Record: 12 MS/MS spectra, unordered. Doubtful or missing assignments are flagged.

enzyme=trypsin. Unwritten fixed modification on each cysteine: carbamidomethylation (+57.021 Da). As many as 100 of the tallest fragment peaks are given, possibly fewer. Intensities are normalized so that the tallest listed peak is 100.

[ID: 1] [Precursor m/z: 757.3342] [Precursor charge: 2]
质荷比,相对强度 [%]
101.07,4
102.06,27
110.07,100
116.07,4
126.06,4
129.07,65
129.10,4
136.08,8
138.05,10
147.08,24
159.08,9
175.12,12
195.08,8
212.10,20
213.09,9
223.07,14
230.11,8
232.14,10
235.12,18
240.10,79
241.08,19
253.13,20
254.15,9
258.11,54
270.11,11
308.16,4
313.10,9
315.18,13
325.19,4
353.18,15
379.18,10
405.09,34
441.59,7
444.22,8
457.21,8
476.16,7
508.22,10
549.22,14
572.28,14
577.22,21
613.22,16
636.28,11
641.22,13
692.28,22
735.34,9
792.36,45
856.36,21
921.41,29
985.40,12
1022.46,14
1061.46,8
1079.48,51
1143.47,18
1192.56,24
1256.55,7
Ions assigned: 175.12 -> y1; 232.14 -> y2; 379.18 -> y3; 508.22 -> y4; 636.28 -> y5; 856.36 -> y7; 985.40 -> y8; 1143.47 -> y10; 1256.55 -> y11; 258.11 -> b2; 315.18 -> y3-CH4SO; 444.22 -> y4-CH4SO; 572.28 -> y5-CH4SO; 735.34 -> y6-CH4SO; 792.36 -> y7-CH4SO; 921.41 -> y8-CH4SO; 1022.46 -> y9-CH4SO; 1079.48 -> y10-CH4SO; 1192.56 -> y11-CH4SO; 240.10 -> b2-H2O; 241.08 -> b2-NH3; 353.18 -> b3-H2O; 102.06 -> a1; 230.11 -> a2; 101.07 -> immonium Q; 136.08 -> immonium Y
Suggested sequence: EQLGTEGYQEM(ox)GR, 0.99
Modified residues: oxidation on M11 | Intensity explained: 52% | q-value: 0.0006

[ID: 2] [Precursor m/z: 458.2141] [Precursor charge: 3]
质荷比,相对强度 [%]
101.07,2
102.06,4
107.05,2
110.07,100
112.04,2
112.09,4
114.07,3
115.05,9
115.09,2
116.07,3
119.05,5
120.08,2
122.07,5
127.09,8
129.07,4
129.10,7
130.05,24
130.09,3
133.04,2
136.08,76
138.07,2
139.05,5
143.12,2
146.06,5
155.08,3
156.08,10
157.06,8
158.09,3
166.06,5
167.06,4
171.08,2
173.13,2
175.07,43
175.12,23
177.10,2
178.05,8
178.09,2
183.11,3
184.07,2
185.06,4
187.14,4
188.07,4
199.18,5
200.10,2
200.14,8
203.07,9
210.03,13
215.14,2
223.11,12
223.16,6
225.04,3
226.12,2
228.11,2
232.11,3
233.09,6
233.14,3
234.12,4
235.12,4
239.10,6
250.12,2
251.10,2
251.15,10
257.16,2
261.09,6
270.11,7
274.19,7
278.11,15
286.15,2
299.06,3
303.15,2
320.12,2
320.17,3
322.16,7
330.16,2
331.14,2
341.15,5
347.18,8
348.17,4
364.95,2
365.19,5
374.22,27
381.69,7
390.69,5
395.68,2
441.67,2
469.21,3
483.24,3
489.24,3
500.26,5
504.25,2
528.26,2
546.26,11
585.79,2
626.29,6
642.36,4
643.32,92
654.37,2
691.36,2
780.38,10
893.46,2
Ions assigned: 175.12 -> y1; 374.22 -> y3; 489.24 -> y4; 546.26 -> y5; 643.32 -> y6; 322.16 -> y6++; 780.38 -> y7; 390.69 -> y7++; 893.46 -> y8; 504.25 -> y9++; 585.79 -> y10++; 203.07 -> b2; 158.09 -> y1-NH3; 286.15 -> y2-NH3; 528.26 -> y5-H2O; 626.29 -> y6-NH3; 381.69 -> y7-H2O++; 185.06 -> b2-H2O; 175.07 -> a2; 127.09 -> PG-CO internal; 155.08 -> PG internal; 200.10 -> AQ internal; 223.11 -> SY-CO internal; 223.16 -> LH-CO internal; 233.09 -> SY-H2O internal; 235.12 -> HP internal; 250.12 -> YN-CO internal; 251.10 -> SY internal; 251.15 -> LH internal; 270.11 -> PGD internal; 278.11 -> YN internal; 341.15 -> PGDA internal; 365.19 -> NLH internal; 469.21 -> PGDAQ internal; 101.07 -> immonium Q; 110.07 -> immonium H; 112.09 -> immonium R-NH3; 136.08 -> immonium Y
Suggested sequence: DSYNLHPGDAQR, 0.99
Modified residues: none | Intensity explained: 67% | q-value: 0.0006

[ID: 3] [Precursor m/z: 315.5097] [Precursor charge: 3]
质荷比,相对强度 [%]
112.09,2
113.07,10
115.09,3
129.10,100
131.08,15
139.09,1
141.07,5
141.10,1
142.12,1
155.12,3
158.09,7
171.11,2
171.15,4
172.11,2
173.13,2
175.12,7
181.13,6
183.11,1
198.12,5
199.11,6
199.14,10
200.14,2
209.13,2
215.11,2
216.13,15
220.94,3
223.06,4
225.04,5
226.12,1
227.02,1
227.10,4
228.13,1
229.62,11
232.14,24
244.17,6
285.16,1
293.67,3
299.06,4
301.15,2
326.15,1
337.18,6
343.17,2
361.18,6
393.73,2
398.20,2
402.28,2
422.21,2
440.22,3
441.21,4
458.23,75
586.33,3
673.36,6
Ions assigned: 244.17 -> y2; 200.14 -> b2; 458.23 -> b5; 229.62 -> b5++; 586.33 -> b6; 293.67 -> b6++; 129.10 -> y1-H2O; 183.11 -> b2-NH3; 440.22 -> b5-H2O; 441.21 -> b5-NH3; 285.16 -> b6-NH3++
Suggested sequence: KAGNSKDPK, 0.80

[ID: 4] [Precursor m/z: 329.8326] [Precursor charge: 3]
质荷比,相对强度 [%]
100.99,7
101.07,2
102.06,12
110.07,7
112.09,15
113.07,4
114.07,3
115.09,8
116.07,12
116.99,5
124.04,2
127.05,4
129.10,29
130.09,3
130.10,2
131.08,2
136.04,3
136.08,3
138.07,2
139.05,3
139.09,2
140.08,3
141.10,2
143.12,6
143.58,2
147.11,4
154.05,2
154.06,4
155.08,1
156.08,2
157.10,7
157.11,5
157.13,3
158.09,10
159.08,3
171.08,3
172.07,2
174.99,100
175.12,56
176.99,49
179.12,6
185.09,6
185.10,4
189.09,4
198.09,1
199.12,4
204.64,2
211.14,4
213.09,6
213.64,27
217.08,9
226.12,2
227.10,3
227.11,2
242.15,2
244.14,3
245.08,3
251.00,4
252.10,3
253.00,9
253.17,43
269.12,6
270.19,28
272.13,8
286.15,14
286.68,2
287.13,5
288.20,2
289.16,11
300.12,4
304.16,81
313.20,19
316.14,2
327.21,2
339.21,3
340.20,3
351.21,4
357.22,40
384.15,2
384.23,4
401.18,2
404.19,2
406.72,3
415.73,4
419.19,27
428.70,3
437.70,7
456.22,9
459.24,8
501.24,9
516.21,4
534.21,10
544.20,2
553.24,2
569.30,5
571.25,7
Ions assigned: 175.12 -> y1; 304.16 -> y2; 419.19 -> y3; 534.21 -> y4; 316.14 -> y5++; 437.70 -> y7++; 270.19 -> b2; 357.22 -> b3; 179.12 -> b3++; 569.30 -> b5; 157.11 -> y1-H2O; 158.09 -> y1-NH3; 286.15 -> y2-H2O; 287.13 -> y2-NH3; 143.58 -> y2-H2O++; 401.18 -> y3-H2O; 516.21 -> y4-H2O; 428.70 -> y7-H2O++; 253.17 -> b2-NH3; 339.21 -> b3-H2O; 340.20 -> b3-NH3; 300.12 -> SPD internal; 456.22 -> RSPD internal; 102.06 -> immonium E; 112.09 -> immonium R-NH3
Suggested sequence: LRSPDDER, 0.99
Modified residues: none | Intensity explained: 45% | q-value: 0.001

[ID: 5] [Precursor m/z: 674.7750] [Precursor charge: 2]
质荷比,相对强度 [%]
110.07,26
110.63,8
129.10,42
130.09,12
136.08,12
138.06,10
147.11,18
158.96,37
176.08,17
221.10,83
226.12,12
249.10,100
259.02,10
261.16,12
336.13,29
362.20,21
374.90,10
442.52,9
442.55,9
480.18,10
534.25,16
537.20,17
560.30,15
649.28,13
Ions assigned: 147.11 -> y1; 261.16 -> y2; 362.20 -> y3; 534.25 -> y5; 649.28 -> y6; 249.10 -> b2; 336.13 -> b3; 480.18 -> b5; 537.20 -> b6; 129.10 -> y1-H2O; 130.09 -> y1-NH3; 221.10 -> a2; 110.07 -> immonium H; 136.08 -> immonium Y
Suggested sequence: (pyro)-QHSSGGYDGDTNK, 0.99
Modified residues: cyclisation to pyroglutamate on the N-terminus | Intensity explained: 75% | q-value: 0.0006

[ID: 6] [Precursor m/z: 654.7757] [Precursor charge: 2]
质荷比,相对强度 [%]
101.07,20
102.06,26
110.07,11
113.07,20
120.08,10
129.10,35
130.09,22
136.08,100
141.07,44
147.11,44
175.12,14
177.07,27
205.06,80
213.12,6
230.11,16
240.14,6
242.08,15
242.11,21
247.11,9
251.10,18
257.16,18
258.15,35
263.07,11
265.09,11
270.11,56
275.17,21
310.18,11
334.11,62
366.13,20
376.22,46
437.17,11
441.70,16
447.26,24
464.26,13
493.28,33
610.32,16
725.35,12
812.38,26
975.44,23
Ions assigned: 147.11 -> y1; 275.17 -> y2; 376.22 -> y3; 447.26 -> y4; 610.32 -> y5; 725.35 -> y6; 812.38 -> y7; 975.44 -> y8; 205.06 -> b2; 334.11 -> b3; 129.10 -> y1-H2O; 130.09 -> y1-NH3; 257.16 -> y2-H2O; 258.15 -> y2-NH3; 141.07 -> b2-CH4SO; 270.11 -> b3-CH4SO; 177.07 -> a2; 230.11 -> TQ internal; 251.10 -> YS internal; 366.13 -> YSD internal; 437.17 -> GEYS internal; 101.07 -> immonium Q; 102.06 -> immonium E; 136.08 -> immonium Y
Suggested sequence: M(ox)GEYSDYATQK, 0.99
Modified residues: oxidation on M1 | Intensity explained: 79% | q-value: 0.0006

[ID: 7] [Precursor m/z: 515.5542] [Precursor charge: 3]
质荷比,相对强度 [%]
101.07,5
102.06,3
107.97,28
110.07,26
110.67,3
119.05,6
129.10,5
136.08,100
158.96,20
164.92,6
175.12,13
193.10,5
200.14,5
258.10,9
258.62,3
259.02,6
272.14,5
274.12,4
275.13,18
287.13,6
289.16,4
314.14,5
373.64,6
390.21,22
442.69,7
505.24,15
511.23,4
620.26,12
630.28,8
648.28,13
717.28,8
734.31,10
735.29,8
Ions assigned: 175.12 -> y1; 289.16 -> y2; 390.21 -> y3; 505.24 -> y4; 620.26 -> y5; 734.31 -> y6; 275.13 -> b2; 648.28 -> b7; 272.14 -> y2-NH3; 717.28 -> y6-NH3; 314.14 -> b3-H2O; 258.62 -> b5-H2O++; 287.13 -> b6-H2O++; 630.28 -> b7-H2O; 110.07 -> immonium H; 136.08 -> immonium Y
Suggested sequence: HHGTTGGYNDDTNR, 0.99
Modified residues: none | Intensity explained: 67% | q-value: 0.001

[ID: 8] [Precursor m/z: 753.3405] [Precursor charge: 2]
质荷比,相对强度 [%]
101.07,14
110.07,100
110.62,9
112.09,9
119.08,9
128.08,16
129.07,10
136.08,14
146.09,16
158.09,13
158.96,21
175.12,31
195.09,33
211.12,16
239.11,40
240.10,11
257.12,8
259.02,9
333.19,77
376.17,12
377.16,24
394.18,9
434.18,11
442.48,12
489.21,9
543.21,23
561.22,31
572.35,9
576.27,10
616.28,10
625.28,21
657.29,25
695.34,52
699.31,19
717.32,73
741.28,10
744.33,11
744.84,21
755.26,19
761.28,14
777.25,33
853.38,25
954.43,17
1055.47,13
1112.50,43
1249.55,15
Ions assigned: 175.12 -> y1; 333.19 -> y3; 576.27 -> y6; 853.38 -> y9; 954.43 -> y10; 1055.47 -> y11; 1112.50 -> y12; 1249.55 -> y13; 625.28 -> y13++; 257.12 -> b2; 394.18 -> b3; 158.09 -> y1-NH3; 616.28 -> y13-H2O++; 239.11 -> b2-H2O; 240.10 -> b2-NH3; 376.17 -> b3-H2O; 377.16 -> b3-NH3; 434.18 -> b4-NH3; 101.07 -> a1; 744.33 -> p-H2O++; 129.07 -> AG internal; 195.09 -> HG internal; 110.07 -> immonium H; 112.09 -> immonium R-NH3; 136.08 -> immonium Y
Suggested sequence: QQHGTTGGYAGDTGR, 0.99
Modified residues: none | Intensity explained: 57% | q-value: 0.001

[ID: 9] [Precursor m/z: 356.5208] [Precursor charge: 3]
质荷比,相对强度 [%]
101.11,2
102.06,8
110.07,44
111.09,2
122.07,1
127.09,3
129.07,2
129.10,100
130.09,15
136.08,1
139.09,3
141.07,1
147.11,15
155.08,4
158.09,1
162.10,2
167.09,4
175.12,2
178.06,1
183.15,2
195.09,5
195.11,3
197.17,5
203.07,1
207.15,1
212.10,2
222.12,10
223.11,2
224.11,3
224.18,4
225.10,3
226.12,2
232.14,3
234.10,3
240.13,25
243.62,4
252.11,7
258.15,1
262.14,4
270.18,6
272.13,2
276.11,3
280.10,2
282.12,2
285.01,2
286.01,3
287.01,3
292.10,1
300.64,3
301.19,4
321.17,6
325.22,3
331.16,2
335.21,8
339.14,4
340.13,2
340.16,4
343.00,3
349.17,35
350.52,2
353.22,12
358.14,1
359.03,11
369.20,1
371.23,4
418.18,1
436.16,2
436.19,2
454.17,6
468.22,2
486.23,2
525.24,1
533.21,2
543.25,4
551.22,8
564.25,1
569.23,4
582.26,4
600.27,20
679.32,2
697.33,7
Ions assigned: 147.11 -> y1; 262.14 -> y2; 486.23 -> y4; 243.62 -> y4++; 543.25 -> y5; 272.13 -> y5++; 600.27 -> y6; 300.64 -> y6++; 697.33 -> y7; 258.15 -> b2; 371.23 -> b3; 129.10 -> y1-H2O; 130.09 -> y1-NH3; 331.16 -> y3-H2O; 468.22 -> y4-H2O; 525.24 -> y5-H2O; 582.26 -> y6-H2O; 679.32 -> y7-H2O; 340.16 -> y7-H2O++; 240.13 -> b2-H2O; 353.22 -> b3-H2O; 102.06 -> a1; 350.52 -> p-H2O+++; 127.09 -> PG-CO internal; 155.08 -> PG internal; 167.09 -> GH-CO internal; 195.09 -> GH internal; 203.07 -> SD internal; 212.10 -> PGG internal; 225.10 -> HS internal; 252.11 -> GGH internal; 282.12 -> GHS internal; 339.14 -> GGHS internal; 340.13 -> HSD internal; 436.19 -> PGGHS internal; 551.22 -> PGGHSD internal; 101.11 -> immonium K; 110.07 -> immonium H
Suggested sequence: EKLPGGHSDK, 0.99
Modified residues: none | Intensity explained: 67% | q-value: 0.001

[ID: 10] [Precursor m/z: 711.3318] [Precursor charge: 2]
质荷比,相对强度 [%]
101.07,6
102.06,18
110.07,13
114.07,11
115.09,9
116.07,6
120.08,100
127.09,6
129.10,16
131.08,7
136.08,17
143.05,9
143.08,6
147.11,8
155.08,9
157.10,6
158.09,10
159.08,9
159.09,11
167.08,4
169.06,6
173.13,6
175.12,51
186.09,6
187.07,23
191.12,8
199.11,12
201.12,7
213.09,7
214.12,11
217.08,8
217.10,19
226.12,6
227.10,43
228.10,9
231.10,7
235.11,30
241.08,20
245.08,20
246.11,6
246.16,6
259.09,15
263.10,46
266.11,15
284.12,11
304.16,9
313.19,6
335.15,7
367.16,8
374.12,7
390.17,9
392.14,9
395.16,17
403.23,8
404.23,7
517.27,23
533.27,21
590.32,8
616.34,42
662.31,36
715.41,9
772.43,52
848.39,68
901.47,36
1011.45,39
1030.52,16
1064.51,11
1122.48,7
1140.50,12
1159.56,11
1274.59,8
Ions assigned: 175.12 -> y1; 304.16 -> y2; 403.23 -> y3; 517.27 -> y4; 616.34 -> y5; 715.41 -> y6; 772.43 -> y7; 901.47 -> y8; 1030.52 -> y9; 1159.56 -> y10; 1274.59 -> y11; 263.10 -> b2; 392.14 -> b3; 158.09 -> y1-NH3; 235.11 -> a2; 313.19 -> VVN internal; 374.12 -> DEE internal; 102.06 -> immonium E; 120.08 -> immonium F
Suggested sequence: FDEEEGVVNVER, 0.99
Modified residues: none | Intensity explained: 42% | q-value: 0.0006

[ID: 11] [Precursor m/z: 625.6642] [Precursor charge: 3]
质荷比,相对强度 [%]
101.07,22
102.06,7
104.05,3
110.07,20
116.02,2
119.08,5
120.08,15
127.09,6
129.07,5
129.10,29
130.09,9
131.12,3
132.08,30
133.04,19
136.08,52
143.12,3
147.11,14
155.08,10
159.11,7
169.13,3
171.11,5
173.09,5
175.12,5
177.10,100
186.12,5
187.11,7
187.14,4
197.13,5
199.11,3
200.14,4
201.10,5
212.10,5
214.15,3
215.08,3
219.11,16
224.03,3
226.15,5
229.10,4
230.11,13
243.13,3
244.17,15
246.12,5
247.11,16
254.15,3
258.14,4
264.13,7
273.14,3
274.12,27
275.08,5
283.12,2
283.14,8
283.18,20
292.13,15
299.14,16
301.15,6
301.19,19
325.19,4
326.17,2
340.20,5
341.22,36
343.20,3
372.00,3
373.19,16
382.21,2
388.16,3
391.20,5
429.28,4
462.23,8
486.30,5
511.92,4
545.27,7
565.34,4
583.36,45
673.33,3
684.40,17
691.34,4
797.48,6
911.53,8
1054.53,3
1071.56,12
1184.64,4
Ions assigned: 147.11 -> y1; 244.17 -> y2; 341.22 -> y3; 171.11 -> y3++; 1184.64 -> y10; 173.09 -> b2; 301.19 -> b3; 129.10 -> y1-H2O; 130.09 -> y1-NH3; 226.15 -> y2-H2O; 155.08 -> b2-H2O; 283.18 -> b3-H2O; 102.06 -> immonium E; 120.08 -> immonium F
Suggested sequence: TAKFWGLDEKPFNPPK, 0.90
Modified residues: none | Intensity explained: 23% | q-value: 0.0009

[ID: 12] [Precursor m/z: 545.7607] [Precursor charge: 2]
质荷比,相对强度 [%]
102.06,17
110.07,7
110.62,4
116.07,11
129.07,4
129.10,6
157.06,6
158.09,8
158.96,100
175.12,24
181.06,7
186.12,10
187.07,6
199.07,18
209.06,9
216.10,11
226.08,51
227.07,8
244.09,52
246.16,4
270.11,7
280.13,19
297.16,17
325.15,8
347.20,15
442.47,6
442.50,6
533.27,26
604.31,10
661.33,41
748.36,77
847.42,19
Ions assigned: 175.12 -> y1; 246.16 -> y2; 347.20 -> y3; 533.27 -> y5; 604.31 -> y6; 661.33 -> y7; 748.36 -> y8; 847.42 -> y9; 244.09 -> b2; 158.09 -> y1-NH3; 226.08 -> b2-H2O; 227.07 -> b2-NH3; 325.15 -> b3-H2O; 102.06 -> a1; 216.10 -> a2; 129.07 -> GA internal; 187.07 -> GE internal
Suggested sequence: ENVSGAGETAR, 0.99
Modified residues: none | Intensity explained: 62% | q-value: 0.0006